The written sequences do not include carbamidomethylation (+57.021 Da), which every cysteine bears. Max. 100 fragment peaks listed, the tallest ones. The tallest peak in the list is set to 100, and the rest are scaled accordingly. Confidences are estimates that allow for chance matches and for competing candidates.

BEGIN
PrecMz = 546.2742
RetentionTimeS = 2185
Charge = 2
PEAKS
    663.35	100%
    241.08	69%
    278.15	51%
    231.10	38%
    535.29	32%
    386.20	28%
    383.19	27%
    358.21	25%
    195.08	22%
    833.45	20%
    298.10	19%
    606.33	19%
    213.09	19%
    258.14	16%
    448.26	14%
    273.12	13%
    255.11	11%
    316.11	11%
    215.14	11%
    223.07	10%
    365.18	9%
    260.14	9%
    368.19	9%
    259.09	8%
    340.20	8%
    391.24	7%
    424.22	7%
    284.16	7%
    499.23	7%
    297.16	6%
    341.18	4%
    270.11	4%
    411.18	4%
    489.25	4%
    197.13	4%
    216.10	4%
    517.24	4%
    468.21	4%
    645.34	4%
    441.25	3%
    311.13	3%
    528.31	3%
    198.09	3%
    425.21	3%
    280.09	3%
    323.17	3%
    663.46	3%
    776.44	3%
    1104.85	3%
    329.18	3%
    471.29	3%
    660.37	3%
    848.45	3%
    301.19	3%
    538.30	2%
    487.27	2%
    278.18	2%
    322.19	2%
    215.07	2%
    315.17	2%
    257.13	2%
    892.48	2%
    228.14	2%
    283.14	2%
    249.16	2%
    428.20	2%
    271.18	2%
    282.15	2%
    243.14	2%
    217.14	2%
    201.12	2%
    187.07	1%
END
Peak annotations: y2 = 278.15, y3 = 391.24, y4 = 448.26, y5 = 535.29, y6 = 606.33, y7 = 663.35, y8 = 776.44, y9 = 833.45, b2 = 259.09, b3 = 316.11, y2-H2O = 260.14, y7-H2O = 645.34, y7-H2O(2+) = 323.17, b2-H2O = 241.08, b3-H2O = 298.10, b4-H2O = 411.18, b5-H2O = 468.21, a2 = 231.10, EG internal = 187.07, GAS-H2O internal = 198.09, GAS internal = 216.10, GIG internal = 228.14, SGL internal = 258.14, GASG internal = 273.12, IGAS internal = 329.18
Peptide call: EEGIGASGLMK - 99%
Formula: C45H78N12O17S; Precursor mass error: +0.9 ppm; Intensity explained: 61%; Bond coverage: 8 of 10; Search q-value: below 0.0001; Protein's organism: Leishmania mexicana

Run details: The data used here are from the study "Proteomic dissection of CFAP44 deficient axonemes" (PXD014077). Species sampled: Leishmania mexicana MHOM/GT/2001/U1103. The sample: strain: MHOM/GT/2001/U1103 Cas9 T7; material: flagellar skeletons (axonemes) of promastigotes; genotype: parental (Cas9 T7); extract: detergent- and salt-insoluble flagellar skeleton fraction. Proteins were digested with trypsin. Acquisition details: instrument Q Exactive, fragmentation HCD.